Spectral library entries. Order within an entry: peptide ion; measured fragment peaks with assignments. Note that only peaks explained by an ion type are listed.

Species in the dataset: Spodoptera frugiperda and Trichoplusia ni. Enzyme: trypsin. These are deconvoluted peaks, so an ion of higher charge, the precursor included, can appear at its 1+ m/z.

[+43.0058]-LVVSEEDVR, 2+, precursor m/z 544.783
129.103, 28 (a1)
157.097, 41 (b1)
175.120, 20 (y1)
256.166, 40 (b2)
274.188, 34 (y2)
355.234, 3 (b3)
389.214, 4 (y3)
518.262, 5 (y4)
647.301, 13 (y5)
716.321, 3 (y6-H2O)
734.334, 87 (y6)
833.400, 100 (y7)
932.475, 24 (y8)
Posterior probability: 0.85

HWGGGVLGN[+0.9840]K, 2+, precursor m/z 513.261
129.102, 23 (y1-H2O)
130.086, 22 (y1-NH3)
147.113, 66 (y1)
159.091, 8 (immonium W)
244.129, 9 (y2-H2O)
262.140, 39 (y2)
296.151, 72 (a2)
301.150, 9 (y3-H2O)
319.160, 45 (y3)
324.146, 80 (b2)
432.246, 34 (y4)
436.221, 10 (y9-NH3++)
566.285, 8 (a6)
594.282, 31 (b6)
645.357, 8 (y7)
702.380, 100 (y8)
707.366, 21 (b7)
888.457, 87 (y9)
Posterior probability: 0.98